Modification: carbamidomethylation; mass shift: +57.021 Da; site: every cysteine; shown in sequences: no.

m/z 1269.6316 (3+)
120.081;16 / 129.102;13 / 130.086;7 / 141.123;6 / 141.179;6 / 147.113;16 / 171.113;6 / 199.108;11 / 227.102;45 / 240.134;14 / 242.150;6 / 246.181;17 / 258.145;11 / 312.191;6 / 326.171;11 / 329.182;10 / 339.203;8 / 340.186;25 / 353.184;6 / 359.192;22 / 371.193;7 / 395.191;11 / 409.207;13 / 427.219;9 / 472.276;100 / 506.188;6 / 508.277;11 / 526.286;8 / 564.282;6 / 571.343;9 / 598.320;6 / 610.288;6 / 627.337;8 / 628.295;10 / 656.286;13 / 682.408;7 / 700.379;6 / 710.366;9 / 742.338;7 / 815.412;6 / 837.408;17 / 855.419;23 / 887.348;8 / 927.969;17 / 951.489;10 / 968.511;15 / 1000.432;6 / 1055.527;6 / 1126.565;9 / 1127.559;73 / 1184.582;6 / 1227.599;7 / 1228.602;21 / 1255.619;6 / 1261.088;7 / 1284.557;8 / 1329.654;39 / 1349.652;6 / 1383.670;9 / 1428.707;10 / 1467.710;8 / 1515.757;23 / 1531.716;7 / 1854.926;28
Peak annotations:
y1	147.113
y2	246.181
y4	472.276
y5	571.343
y6	700.379
y10	1126.565
y11	1227.599
b3	371.193
b5	628.295
b6	742.338
b7	855.419
b8	968.511
b9	1055.527
b11	1349.652
y1-H2O	129.102
y1-NH3	130.086
y26-H2O++	1467.710
b3-H2O	353.184
b5-H2O	610.288
b7-H2O	837.408
b8-NH3	951.489
b10-H2O	1184.582
int. VPE	326.171
int. PEI	340.186
int. PEIS	427.219
int. FEDN	506.188
int. PEISV	526.286
int. PEISVT	627.337
Imm-F	120.081
Putative peptide: ELQQENIISFFEDNFVPEISVTTPSQNEVPEVK
Estimated confidence: fairly confident, 90%
Modifications: none
Calculated monoisotopic mass: 3805.8574 Da
Precursor mass error: +4.1 ppm
Matched intensity: 44%
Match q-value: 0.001
Protein match: Amphiphysin (AMPH, P49418)
Protein's organism: Homo sapiens
Order not shown by the fragments: E1-Q3, Q4-E5, E12-T22, P24-N27, P30-E31

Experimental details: Species of origin: Homo sapiens. Sample conditions: material: brain; extract: sarkosyl-insoluble fraction; clinical group: Parkinson's disease; method: label-free LC-MS/MS, Q Exactive Plus. Digested with trypsin. Fragmentation used: HCD.